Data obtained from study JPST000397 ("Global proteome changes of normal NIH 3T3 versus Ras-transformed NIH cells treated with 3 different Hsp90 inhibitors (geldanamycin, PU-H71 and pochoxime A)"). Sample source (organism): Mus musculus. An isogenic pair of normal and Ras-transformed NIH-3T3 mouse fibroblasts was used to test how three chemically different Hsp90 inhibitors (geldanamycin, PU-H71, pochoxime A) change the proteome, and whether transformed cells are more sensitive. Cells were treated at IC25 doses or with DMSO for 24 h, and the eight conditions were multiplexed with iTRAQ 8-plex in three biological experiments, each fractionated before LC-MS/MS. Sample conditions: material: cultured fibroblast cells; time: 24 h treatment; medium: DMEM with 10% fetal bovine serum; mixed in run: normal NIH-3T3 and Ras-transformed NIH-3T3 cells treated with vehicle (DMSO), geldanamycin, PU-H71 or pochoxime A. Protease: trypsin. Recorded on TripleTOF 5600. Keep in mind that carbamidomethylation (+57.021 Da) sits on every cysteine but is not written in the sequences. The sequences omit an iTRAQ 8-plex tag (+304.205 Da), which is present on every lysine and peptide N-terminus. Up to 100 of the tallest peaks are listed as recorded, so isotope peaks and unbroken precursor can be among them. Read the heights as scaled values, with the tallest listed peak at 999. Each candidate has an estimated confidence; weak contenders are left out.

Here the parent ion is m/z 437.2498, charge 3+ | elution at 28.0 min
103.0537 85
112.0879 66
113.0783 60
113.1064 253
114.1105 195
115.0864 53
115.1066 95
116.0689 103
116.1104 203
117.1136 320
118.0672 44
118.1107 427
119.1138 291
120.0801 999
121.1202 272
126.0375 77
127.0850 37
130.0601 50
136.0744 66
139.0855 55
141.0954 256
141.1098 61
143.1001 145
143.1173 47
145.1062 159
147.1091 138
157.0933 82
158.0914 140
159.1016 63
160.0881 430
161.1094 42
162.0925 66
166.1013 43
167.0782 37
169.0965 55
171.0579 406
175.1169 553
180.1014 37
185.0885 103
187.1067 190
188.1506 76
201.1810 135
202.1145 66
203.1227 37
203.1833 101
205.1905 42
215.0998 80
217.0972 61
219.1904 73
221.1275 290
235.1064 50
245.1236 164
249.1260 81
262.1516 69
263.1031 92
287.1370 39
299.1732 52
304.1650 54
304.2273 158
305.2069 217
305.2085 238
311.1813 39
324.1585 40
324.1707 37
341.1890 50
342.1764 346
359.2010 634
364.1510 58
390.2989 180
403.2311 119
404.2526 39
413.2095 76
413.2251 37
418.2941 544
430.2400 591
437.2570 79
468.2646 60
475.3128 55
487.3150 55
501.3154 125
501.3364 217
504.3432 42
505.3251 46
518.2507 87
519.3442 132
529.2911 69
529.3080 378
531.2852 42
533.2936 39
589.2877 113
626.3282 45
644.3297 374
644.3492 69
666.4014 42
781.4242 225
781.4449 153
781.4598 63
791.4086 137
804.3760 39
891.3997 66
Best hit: ITFDVAPSR (0.99)
Modifications: only the fixed ones
Elemental formula: C52[13C]7H96N15[15N]O17
Monoisotopic mass: 1308.7345 Da
Share of listed intensity explained: 50%
Measured neutral mass: 1308.728 Da
What each peak is:
y3 359.2010
y4 430.2400
y1 175.1169
b1 418.2941
reporter 118.1107
y5 529.3080
y6 644.3297
y3-NH3 342.1764
reporter 117.1136
reporter 119.1138
reporter 121.1202
reporter 113.1064
b2-H2O 501.3364
reporter 116.1104
reporter 114.1105
a1 390.2989
y2-NH3 245.1236
b4 781.4449
y1-NH3 158.0914
y7 791.4086
b2 519.3442
reporter 115.1066
internal FD 263.1031
y4-NH3 413.2095
y2 262.1516
immonium R-NH3 112.0879
internal TFD 364.1510
internal AP 169.0965
y3-H2O 341.1890
internal FD-CO 235.1064
y6-H2O 626.3282
b3 666.4014